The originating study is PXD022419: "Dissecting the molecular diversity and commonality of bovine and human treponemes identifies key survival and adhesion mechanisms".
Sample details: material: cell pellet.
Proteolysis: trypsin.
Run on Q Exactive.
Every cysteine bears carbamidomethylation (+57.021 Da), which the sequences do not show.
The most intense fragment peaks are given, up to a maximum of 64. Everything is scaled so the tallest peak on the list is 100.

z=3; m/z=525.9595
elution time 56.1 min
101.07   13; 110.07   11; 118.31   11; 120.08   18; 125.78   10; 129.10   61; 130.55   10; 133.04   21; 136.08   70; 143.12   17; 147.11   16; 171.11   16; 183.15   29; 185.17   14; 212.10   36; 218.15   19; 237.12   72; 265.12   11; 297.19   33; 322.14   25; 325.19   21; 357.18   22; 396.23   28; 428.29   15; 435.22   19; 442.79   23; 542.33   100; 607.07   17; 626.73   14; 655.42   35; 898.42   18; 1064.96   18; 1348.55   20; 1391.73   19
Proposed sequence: TYGLVAGCVIGGPIAK
P(correct): 0.99
Modifications: only the fixed ones; Molecular formula: C71H118N18O20S; Calculated mass: 1574.8490 Da; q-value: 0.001; Measured neutral mass: 1574.857 Da; Residues the ladder does not order: T1-Y2, V5-V9, P13-I14
What each peak is: y1-H2O at 129.10, imm. C(cam) at 133.04, imm. Y at 136.08, internal GL-CO at 143.12, y1 at 147.11, internal GL at 171.11, internal GGP at 212.10, y2 at 218.15, a2 at 237.12, b2 at 265.12, b3 at 322.14, internal IGGP at 325.19, y4 at 428.29, b4 at 435.22, y6 at 542.33, y7 at 655.42